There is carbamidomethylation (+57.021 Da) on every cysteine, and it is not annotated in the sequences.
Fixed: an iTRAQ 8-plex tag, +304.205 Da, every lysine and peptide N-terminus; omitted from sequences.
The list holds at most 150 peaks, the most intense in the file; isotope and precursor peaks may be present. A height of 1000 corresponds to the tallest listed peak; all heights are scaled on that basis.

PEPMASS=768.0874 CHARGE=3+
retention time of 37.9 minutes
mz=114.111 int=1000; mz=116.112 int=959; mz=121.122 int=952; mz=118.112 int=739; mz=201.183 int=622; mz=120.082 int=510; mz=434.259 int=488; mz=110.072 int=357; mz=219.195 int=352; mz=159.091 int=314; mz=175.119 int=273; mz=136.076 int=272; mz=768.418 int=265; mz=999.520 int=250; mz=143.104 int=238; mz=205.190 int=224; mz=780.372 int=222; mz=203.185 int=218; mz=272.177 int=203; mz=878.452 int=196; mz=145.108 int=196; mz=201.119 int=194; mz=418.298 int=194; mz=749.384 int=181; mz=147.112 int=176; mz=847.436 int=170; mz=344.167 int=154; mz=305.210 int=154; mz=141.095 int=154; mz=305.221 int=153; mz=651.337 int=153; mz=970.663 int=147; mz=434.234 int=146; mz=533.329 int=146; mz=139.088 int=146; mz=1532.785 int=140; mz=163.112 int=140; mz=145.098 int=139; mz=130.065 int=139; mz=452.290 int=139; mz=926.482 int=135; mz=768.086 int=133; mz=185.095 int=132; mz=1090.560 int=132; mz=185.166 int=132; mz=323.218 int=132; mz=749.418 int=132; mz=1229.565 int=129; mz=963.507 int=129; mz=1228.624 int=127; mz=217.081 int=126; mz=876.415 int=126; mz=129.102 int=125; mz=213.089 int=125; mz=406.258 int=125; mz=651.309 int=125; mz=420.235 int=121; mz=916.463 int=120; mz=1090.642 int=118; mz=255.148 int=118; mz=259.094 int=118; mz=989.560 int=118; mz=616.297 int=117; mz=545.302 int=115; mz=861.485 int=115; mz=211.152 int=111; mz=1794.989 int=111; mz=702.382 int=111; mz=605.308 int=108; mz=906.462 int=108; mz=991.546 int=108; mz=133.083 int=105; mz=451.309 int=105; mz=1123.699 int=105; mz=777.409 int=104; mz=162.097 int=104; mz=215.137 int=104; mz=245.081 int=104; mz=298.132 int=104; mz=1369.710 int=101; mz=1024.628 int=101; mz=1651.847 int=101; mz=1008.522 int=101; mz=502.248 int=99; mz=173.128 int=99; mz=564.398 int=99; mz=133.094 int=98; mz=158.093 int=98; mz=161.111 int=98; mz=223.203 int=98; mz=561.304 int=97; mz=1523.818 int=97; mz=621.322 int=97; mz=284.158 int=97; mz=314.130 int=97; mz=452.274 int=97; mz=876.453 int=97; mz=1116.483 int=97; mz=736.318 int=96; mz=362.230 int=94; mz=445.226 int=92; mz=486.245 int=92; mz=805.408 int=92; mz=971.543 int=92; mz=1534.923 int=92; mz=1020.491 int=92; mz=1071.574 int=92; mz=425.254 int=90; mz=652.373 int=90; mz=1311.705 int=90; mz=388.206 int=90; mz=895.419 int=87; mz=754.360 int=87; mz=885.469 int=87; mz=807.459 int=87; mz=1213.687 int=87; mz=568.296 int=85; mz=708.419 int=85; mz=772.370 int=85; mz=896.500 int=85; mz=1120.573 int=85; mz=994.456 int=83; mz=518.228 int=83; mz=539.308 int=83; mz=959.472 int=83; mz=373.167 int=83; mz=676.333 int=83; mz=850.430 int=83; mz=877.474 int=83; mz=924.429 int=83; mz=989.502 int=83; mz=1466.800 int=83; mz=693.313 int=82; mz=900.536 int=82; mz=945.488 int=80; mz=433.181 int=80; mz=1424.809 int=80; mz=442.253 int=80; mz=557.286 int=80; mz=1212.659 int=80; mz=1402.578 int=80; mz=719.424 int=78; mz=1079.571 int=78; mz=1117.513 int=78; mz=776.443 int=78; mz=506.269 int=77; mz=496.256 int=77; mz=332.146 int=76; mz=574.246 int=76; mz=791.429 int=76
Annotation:
114.111 → reporter ion
116.112 → reporter ion
118.112 → reporter ion
121.122 → reporter ion
158.093 → y_1-NH3
175.119 → y_1
255.148 → y_2-NH3
272.177 → y_2
406.258 → a_1
434.259 → b_1
486.245 → y_4-H2O
533.329 → b_2
651.337 → y_5
749.384 → b_4
780.372 → y_6
876.453 → y_12-H2O++
878.452 → b_5
885.469 → y_12++
926.482 → y_13-NH3++
991.546 → b_6
1212.659 → y_7
1424.809 → y_9
1651.847 → y_11-NH3
Call: EVTDEIVKEFMTPR
Posterior probability: 0.99
Also possible: none
Modified residues: only the fixed ones
Molecular formula: C88[13C]14H168N24[15N]2O31S
Calculated mass: 2301.2500 Da
Error: -4.2 ppm
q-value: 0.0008
Species: Felis catus
Neutral mass: 2301.240 Da
Stretches of unproven order: T3-D4, F10-T12

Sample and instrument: Sample organism: Felis catus. Sample conditions: time: 7 days post-infection. Proteolytic enzyme: trypsin. The instrument in this experiment was TripleTOF 5600.